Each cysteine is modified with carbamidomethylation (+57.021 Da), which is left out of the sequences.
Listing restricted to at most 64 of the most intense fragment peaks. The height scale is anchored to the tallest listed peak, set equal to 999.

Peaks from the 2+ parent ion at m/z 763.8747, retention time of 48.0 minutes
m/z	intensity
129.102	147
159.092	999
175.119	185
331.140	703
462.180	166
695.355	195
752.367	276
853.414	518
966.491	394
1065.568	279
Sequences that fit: {"SGWMVITGPQDHAK": "strong"}
Calculated monoisotopic mass: 1525.7347 Da
Error: +0.1 ppm
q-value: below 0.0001
Observed mass: 1525.735 Da
Order taken from the database: S1-W3, G8-K14
Peaks accounted for:
129.102	147	y1-H2O+
159.092	999	immonium W
175.119	185	unknown
331.140	703	b3+
462.180	166	b4+
695.355	195	unknown
752.367	276	y7+
853.414	518	y8+
966.491	394	y9+
1065.568	279	y10+

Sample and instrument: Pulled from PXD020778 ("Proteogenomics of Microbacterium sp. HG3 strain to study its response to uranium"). The origin of the sample is Microbacterium sp. Conditions of this sample: strain: HG3. Cleavage enzyme: trypsin. Acquired on Q Exactive HF.